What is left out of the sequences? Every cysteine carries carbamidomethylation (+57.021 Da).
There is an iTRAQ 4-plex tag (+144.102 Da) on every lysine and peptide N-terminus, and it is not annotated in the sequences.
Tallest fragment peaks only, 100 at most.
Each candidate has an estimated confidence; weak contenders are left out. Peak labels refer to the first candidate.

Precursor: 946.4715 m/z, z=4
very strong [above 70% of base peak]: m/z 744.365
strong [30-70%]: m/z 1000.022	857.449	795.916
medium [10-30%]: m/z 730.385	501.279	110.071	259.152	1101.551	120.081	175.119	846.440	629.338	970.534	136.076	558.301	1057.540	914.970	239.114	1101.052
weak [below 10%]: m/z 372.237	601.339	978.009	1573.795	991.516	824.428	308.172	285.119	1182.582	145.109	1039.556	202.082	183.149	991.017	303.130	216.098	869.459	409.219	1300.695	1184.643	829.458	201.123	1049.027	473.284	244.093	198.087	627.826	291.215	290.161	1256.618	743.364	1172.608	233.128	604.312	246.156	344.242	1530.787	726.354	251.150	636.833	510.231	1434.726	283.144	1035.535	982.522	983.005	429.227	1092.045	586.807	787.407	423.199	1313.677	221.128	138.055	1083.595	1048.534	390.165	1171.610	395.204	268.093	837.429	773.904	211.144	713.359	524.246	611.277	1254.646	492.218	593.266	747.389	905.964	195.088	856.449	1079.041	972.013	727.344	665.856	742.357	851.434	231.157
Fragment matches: y_1 +R (175.12), y_2 +A (246.16), y_7 (730.39), y_11++ (601.34), y_12++ +E (665.86), y_13++ +Y (747.39), y_14++ +P (795.92), y_15++ +T (846.44), y_16++ +H (914.97), y_18++ +GL (1000.02), y_19++ +N[Deamidated] (1057.54), y_20++ +S (1101.05), y_21++ +Y (1182.58), b_1 +N (259.15), b_2 +L (372.24), b_3 +E (501.28), b_4 +G (558.30), b_5 +A (629.34), b_6 +D (744.37), b_7 +I (857.45), b_8 +L (970.53), b_10 +SN (1171.61), y_7-NH3 (713.36), y_8-NH3 (869.46), y_10-NH3 (1083.60), y_11-NH3 (1184.64), y_12-NH3 (1313.68), y_14-NH3 (1573.80), y_14-NH3++ (787.41), y_15-H2O++ (837.43), y_16-H2O++ (905.96), y_18-H2O++ (991.02), y_18-NH3++ (991.52), y_19-H2O++ (1048.53), y_19-NH3++ (1049.03), y_20-H2O++ (1092.05), b_6-H2O (726.35), b_6-NH3 (727.34), b_9-H2O (1039.56), b_11-H2O (1254.65), a_1 (231.16), a_2 (344.24), a_3 (473.28), a_7 (829.46), int(NT-H2O) (198.09), int(LS) (201.12), int(SN) (202.08), int(NT) (216.10), int(HT) (239.11), int(GAD) (244.09), int(LH) (251.15), int(SNT-H2O) (285.12), int(SNT) (303.13), int(GLH) (308.17), int(PYE) (390.17), int(GLHT) (409.22), int(N[Deamidated]GLH) (423.20), imm. H (110.07), imm. F (120.08), imm. Y (136.08), tag ion (145.11), y_20++ 13C (1101.55), b_10 13C (1172.61)
Rank 1: NLEGADILSNTFYSN[Deamidated]GLHTPYETTIRPTASQAR, probability 99%
Formula: C162[13C]3H256N45[15N]O56
Monoisotopic mass: 3781.8669 Da
Share of listed intensity explained: 84%
Bonds covered: 22 of 32
Taxon: Mus musculus
Neutral mass: 3781.857 Da
Order not fixed by the main ion series: S9-N10, T11-F12, G16-L17, T23-R26, P27-Q31

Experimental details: Biological source: Mus musculus. The sample: material: sperm; itraq mix: Cmtm4 knockout and wild type. Protease used: trypsin. MS used: Q Exactive.